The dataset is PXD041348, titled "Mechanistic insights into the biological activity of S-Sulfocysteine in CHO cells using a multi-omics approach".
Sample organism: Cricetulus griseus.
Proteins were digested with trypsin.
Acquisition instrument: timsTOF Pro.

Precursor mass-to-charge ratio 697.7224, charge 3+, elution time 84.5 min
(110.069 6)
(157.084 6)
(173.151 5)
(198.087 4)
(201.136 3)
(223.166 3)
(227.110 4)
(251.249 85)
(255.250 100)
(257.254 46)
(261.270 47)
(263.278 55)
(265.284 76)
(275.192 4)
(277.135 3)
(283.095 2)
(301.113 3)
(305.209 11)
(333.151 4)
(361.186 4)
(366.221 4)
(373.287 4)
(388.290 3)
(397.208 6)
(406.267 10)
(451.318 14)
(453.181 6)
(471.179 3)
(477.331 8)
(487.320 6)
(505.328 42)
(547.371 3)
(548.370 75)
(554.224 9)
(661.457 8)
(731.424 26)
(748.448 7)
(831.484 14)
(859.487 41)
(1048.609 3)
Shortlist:
1. [TMTpro]-TVPEQPSDGNTIPK[TMTpro]	confident, 99%
Calculated mass: 2090.1505 Da
Intensity explained: 32%
Taxon: Cricetulus griseus
Observed mass: 2090.145 Da
Labelled peaks:
ion	m/z
b1	406.267
y1	451.318
a2	477.331
b2-H2O	487.320
b2	505.328
y2	548.370
y3	661.457
b4	731.424
a5	831.484
b5	859.487
y7	1048.609